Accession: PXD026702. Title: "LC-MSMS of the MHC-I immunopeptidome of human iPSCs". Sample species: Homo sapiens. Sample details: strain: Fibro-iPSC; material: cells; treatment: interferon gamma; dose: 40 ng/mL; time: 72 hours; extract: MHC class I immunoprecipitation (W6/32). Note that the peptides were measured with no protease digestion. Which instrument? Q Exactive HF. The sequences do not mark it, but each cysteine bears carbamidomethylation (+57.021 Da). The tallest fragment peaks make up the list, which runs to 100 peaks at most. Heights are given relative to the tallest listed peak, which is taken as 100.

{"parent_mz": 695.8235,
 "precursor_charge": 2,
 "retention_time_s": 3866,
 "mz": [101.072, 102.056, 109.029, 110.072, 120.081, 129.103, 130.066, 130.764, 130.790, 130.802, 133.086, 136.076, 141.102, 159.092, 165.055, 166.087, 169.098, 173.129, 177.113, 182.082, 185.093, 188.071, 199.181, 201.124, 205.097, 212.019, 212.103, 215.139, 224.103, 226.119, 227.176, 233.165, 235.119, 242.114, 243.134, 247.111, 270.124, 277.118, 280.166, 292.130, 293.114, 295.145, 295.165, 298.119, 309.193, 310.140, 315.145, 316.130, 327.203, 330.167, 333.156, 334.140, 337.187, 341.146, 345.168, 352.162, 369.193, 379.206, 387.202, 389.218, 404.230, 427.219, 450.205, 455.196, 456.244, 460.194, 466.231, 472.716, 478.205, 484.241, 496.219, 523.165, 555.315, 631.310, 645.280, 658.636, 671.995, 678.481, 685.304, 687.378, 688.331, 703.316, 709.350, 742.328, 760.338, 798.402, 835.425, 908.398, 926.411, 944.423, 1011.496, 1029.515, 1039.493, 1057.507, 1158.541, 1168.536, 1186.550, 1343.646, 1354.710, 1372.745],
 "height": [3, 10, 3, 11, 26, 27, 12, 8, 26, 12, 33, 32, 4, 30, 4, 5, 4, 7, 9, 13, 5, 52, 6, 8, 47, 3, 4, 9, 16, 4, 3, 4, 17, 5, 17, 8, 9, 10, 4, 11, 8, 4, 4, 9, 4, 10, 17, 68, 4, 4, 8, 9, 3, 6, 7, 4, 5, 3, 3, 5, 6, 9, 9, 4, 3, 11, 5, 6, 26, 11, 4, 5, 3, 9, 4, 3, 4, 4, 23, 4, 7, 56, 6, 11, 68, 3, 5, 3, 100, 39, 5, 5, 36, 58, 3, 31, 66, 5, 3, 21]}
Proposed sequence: HPQDPQGPSLEW (confidence 99%)
Modifications: none; Calculated monoisotopic mass: 1389.6313 Da; Bond coverage: 7 of 11; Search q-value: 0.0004; From protein: NADH dehydrogenase [ubiquinone] 1 alpha subcomplex subunit 3 (NDUFA3, O95167); Species: Homo sapiens; Neutral mass: 1389.632 Da; Stretches of unproven order: H1-P2, Q3-D4, P5-Q6, P8-S9
Assigned peaks: 101.072 -> immonium Q; 102.056 -> immonium E; 110.072 -> immonium H; 159.092 -> immonium W; 173.129 -> SL-CO internal; 185.093 -> PS internal; 201.124 -> SL internal; 205.097 -> y1+; 215.139 -> LE-CO internal; 224.103 -> GPS-H2O internal; 226.119 -> PQ internal; 235.119 -> b2+; 242.114 -> GPS internal; 243.134 -> LE internal; 316.130 -> y2-H2O+; 330.167 -> SLE internal; 334.140 -> y2+; 341.146 -> PQD internal; 345.168 -> b3-H2O+; 352.162 -> b6++; 427.219 -> PSLE internal; 460.194 -> b4-H2O+; 472.716 -> b9++; 478.205 -> b4+; 631.310 -> y5+; 685.304 -> b6-H2O+; 688.331 -> y6+; 703.316 -> b6+; 742.328 -> b7-H2O+; 760.338 -> b7+; 926.411 -> b9-H2O+; 944.423 -> b9+; 1029.515 -> a10+; 1039.493 -> b10-H2O+; 1057.507 -> b10+; 1168.536 -> b11-H2O+; 1186.550 -> b11+